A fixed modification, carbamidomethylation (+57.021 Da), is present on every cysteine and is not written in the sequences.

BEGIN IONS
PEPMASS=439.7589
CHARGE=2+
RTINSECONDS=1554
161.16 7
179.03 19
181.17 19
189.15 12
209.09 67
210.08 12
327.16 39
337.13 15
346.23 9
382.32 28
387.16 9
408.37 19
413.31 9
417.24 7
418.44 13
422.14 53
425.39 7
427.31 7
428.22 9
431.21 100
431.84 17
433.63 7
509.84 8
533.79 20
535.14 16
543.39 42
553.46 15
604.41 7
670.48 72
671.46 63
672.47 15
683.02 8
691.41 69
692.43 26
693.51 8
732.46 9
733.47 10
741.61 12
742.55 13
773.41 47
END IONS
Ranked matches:
* HAPALLEK: very likely, 95%
Modifications: none
Calculated monoisotopic mass: 877.5022 Da
Mass error: +1.2 ppm
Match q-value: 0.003
Protein: 5'-nucleotidase SurE (surE, Q1MHM1)
Neutral mass: 877.503 Da
Order not shown by the fragments: P3-E7
Labelled peaks: 181.17 a2; 209.09 b2; 431.21 prec-H2O^2; 670.48 y6; 732.46 b7; 741.61 y7

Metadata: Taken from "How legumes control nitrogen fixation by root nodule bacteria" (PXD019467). Taxonomy: Rhizobium johnstonii 3841. Cleaved with trypsin. Instrument: LTQ Orbitrap; fragmentation: CID. Fragment masses are of low resolution, good to about 0.5 m/z.